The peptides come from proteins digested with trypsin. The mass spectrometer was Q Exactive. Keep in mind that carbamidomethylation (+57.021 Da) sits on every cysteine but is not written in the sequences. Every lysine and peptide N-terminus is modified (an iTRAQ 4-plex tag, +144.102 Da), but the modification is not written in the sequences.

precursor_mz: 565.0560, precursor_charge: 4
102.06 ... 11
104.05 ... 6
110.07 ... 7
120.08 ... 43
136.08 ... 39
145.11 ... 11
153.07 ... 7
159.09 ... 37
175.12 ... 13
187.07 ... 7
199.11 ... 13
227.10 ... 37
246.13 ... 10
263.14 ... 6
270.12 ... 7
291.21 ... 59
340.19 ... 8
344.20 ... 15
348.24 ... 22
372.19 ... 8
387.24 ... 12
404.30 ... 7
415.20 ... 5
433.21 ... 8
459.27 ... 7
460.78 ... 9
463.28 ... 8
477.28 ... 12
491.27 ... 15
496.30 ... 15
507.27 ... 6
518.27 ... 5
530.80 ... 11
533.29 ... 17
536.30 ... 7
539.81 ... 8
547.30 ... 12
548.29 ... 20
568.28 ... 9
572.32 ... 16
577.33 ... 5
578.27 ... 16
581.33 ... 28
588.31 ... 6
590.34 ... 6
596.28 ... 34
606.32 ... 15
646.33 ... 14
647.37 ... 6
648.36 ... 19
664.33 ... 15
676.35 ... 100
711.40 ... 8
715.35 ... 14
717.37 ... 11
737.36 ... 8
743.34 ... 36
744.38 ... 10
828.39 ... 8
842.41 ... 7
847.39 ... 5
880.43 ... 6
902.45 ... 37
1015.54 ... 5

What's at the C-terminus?
Lysine, written K.

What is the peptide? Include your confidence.
KLQDFASTIEVMEEGK
Certainty: 99%

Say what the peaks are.
imm. E: 102.06
imm. M: 104.05
imm. F: 120.08
tag ion: 145.11
y1: 291.21
y2: 348.24
b4^2: 387.24
y3-18: 459.27
b5^2: 460.78
y3: 477.28
b6^2: 496.30
b7-18^2: 530.80
b7^2: 539.81
b8-18^2: 581.33
y4-18: 588.31
b8^2: 590.34
y4: 606.32
b10^2: 711.40
y5: 737.36

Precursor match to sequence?
Error in ppm: -3.9 (calculated m/z 565.0582).

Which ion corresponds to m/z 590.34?
The peak at m/z 590.34 comes from b8^2, that is, the first 8 residues (KLQDFAST), charge 2+.

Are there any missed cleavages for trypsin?
After K1; 1 in total.